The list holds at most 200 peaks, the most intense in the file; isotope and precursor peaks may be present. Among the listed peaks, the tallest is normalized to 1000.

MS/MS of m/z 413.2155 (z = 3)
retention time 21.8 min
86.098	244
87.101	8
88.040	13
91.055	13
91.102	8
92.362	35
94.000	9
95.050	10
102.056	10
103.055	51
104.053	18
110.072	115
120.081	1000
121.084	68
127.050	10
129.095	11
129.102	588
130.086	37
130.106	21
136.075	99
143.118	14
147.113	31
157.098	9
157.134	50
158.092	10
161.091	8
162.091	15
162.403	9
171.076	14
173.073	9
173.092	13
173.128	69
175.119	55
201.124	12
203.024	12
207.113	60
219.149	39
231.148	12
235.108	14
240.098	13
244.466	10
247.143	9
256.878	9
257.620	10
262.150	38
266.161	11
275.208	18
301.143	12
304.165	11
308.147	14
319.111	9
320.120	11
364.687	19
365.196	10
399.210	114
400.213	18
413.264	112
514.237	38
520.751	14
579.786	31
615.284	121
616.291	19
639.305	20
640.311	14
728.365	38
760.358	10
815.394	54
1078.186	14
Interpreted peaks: 86.10 is imm(L/I); 87.10 is imm(L/I) iso1; 88.04 is imm(D); 110.07 is imm(H); 120.08 is imm(F); 121.08 is imm(F) iso1; 158.09 is y1-NH3; 173.13 is internal SI-CO; 175.12 is y1; 201.12 is internal SI; 207.11 is internal FS-CO; 235.11 is internal FS; 257.62 is y4 2+; 262.15 is y2; 308.15 is y5 2+; 364.69 is y6 2+; 399.21 is y3; 400.21 is y3 iso1; 514.24 is y4; 615.28 is y5; 616.29 is y5 iso1; 728.37 is y6; 815.39 is y7
Leading candidate: FKFSITDHSR, probability 0.99
Modified residues: none | Formula: C56H84N16O16 | Calculated monoisotopic mass: 1236.6251 Da | Mass error: -0.4 ppm | Share of listed intensity explained: 59% | Organism: Salmo salar | Order taken from the database: F1-F3

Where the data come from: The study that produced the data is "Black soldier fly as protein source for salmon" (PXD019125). Sample: Salmo salar. The protease here was trypsin. The spectra come from Q Exactive, and fragmentation was by HCD.